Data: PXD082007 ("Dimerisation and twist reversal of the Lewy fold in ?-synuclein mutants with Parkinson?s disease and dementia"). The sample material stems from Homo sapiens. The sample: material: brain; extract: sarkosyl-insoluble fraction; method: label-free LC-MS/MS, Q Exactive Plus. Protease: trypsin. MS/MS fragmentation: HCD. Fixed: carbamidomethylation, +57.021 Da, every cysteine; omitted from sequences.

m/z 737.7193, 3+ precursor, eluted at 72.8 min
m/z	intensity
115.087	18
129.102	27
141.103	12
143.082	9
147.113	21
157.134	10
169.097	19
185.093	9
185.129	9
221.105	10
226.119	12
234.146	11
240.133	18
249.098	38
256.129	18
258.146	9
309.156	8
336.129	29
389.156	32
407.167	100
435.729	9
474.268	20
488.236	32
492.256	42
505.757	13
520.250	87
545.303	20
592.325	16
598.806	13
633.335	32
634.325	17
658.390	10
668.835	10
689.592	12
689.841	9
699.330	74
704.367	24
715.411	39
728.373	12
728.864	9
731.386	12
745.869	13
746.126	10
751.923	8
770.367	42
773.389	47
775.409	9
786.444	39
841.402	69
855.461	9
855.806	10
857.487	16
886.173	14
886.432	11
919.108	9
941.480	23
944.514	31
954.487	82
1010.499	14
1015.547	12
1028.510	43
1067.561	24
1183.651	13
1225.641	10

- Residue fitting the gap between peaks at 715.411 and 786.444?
  Spacing 71.033 -> alanine (A), residue mass 71.037.

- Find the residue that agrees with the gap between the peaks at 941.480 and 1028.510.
  Peak-to-peak difference 87.030; matches serine (S), residue mass 87.032.

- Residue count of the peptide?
  Peptide length = 25 residues.

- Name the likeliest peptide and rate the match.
  SVGRQSSAPASPAASAAGLAGQAAK - very strong

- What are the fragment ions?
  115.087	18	?
129.102	27	y1-H2O
141.103	12	?
143.082	9	?
147.113	21	y1
157.134	10	?
169.097	19	b2-H2O
185.093	9	?
185.129	9	?
221.105	10	?
226.119	12	b3-H2O
234.146	11	?
240.133	18	internal APA
249.098	38	?
256.129	18	internal SAP
258.146	9	?
309.156	8	?
336.129	29	?
389.156	32	?
407.167	100	?
435.729	9	b9(2+)
474.268	20	y5
488.236	32	?
492.256	42	?
505.757	13	b11-H2O(2+)
520.250	87	?
545.303	20	y6
592.325	16	y14(2+)
598.806	13	b13(2+)
633.335	32	?
634.325	17	b14(2+)
658.390	10	y7
668.835	10	b15-H2O(2+)
689.592	12	?
689.841	9	?
699.330	74	?
704.367	24	?
715.411	39	y8
728.373	12	?
728.864	9	?
731.386	12	?
745.869	13	?
746.126	10	?
751.923	8	?
770.367	42	?
773.389	47	b8
775.409	9	?
786.444	39	y9
841.402	69	?
855.461	9	?
855.806	10	?
857.487	16	y10
886.173	14	?
886.432	11	?
919.108	9	?
941.480	23	b10
944.514	31	y11
954.487	82	?
1010.499	14	b11-H2O
1015.547	12	y12
1028.510	43	b11
1067.561	24	?
1183.651	13	y14
1225.641	10	?

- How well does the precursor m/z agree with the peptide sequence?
  The error is -1.9 ppm, given a calculated m/z of 737.7207.

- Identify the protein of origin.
  Isoform 5 of Calcium/calmodulin-dependent protein kinase type II subunit gamma (CAMK2G, Q13555-5), residues 315 to 339; the same sequence is also encoded elsewhere (other genes: 1).